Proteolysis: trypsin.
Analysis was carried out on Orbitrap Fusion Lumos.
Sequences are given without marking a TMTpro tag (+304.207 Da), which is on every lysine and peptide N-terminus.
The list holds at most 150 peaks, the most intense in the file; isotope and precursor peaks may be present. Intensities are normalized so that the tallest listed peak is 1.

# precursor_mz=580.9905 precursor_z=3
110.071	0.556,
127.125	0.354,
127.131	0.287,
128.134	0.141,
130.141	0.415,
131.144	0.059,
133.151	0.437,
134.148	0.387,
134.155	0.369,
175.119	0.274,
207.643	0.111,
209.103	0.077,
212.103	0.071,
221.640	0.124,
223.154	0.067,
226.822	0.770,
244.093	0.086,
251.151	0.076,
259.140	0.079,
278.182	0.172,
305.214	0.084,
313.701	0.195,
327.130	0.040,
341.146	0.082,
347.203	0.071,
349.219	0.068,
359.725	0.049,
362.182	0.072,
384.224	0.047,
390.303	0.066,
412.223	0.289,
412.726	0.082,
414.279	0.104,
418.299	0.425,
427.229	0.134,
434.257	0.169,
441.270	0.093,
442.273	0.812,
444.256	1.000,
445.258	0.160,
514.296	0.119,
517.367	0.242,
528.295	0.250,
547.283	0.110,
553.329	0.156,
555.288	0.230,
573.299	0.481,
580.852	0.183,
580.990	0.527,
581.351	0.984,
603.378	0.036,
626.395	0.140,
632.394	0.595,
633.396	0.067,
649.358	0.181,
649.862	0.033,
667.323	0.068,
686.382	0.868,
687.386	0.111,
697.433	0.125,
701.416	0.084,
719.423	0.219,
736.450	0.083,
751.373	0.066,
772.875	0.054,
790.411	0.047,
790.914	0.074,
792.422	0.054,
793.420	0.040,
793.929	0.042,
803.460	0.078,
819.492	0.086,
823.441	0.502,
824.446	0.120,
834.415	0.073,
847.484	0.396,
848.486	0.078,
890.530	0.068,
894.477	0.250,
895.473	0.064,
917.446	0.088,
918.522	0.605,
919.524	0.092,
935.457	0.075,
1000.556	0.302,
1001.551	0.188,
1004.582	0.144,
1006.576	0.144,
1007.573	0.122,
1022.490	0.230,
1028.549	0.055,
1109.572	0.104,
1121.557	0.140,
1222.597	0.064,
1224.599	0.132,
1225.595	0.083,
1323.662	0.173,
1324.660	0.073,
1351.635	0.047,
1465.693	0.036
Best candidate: IVDSQAHLEPATR (confidence 0.99)
PTMs: only the fixed ones | Theoretical neutral mass: 1739.9491 Da | Error: +0.3 ppm | Backbone bonds with an ion: 11 of 12 | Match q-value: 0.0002 | Residues the ladder does not order: A11-T12
What each peak is:
m/z 175.119: y1
m/z 347.203: y3
m/z 444.256: y4
m/z 573.299: y5
m/z 686.382: y6
m/z 823.441: y7
m/z 412.223: y7^2
m/z 894.477: y8
m/z 1109.572: y10
m/z 555.288: y10^2
m/z 1224.599: y11
m/z 1323.662: y12
m/z 418.299: b1
m/z 517.367: b2
m/z 632.394: b3
m/z 719.423: b4
m/z 847.484: b5
m/z 918.522: b6
m/z 528.295: b7^2
m/z 649.358: b9^2
m/z 259.140: y2-NH3
m/z 427.229: y4-NH3
m/z 701.416: b4-H2O
m/z 390.303: a1
m/z 819.492: a5
m/z 890.530: a6
m/z 580.990: precursor^3
m/z 209.103: int. AH
m/z 223.154: int. HL-CO
m/z 251.151: int. HL
m/z 110.071: immonium H
m/z 305.214: intact tag
m/z 127.125: reporter ion
m/z 127.131: reporter ion
m/z 128.134: reporter ion
m/z 130.141: reporter ion
m/z 131.144: reporter ion
m/z 133.151: reporter ion
m/z 134.148: reporter ion
m/z 134.155: reporter ion
m/z 412.726: y7^2 iso1
m/z 445.258: y4 iso1
m/z 633.396: b3 iso1
m/z 649.862: b9^2 iso1
m/z 687.386: y6 iso1
m/z 824.446: y7 iso1
m/z 848.486: b5 iso1
m/z 895.473: y8 iso1
m/z 919.524: b6 iso1
m/z 1225.595: y11 iso1
m/z 1324.660: y12 iso1